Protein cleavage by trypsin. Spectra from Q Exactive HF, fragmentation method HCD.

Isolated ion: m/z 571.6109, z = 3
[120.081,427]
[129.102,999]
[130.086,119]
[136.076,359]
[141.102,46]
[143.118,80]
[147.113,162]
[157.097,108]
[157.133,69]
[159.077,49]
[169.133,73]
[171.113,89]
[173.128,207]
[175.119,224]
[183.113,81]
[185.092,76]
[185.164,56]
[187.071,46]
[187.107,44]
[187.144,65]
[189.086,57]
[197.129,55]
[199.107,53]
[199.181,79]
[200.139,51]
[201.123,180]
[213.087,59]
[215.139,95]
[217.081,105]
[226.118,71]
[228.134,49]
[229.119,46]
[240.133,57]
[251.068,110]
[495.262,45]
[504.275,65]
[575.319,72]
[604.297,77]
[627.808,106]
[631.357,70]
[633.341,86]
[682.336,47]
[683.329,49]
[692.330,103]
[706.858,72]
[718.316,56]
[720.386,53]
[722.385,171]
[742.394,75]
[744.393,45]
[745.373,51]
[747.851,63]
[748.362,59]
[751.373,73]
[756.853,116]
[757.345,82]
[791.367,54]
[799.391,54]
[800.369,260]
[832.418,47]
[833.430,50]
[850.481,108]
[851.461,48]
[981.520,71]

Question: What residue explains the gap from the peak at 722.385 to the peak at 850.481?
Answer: Gap 128.096: lysine (K), residue mass 128.095.

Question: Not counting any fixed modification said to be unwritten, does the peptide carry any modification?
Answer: The answer is no.

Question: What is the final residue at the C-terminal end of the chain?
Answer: Arginine, R.

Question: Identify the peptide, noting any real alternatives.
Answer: LSEESGEMKFTEVAR, near certain

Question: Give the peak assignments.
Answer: 120.081 imm F | 800.369 y(14)^2 | 175.119 y(1) | 173.128 a(2) | 201.123 b(2) | 722.385 y(6) | 756.853 y(13)^2 | 850.481 y(7) | 627.808 y(11)^2 | 692.330 y(12)^2 | 183.113 b(2)-H2O | 575.319 y(5) | 981.520 y(8) | 747.851 y(13)-H2O^2 | 791.367 y(14)-H2O^2 | 683.329 y(12)-H2O^2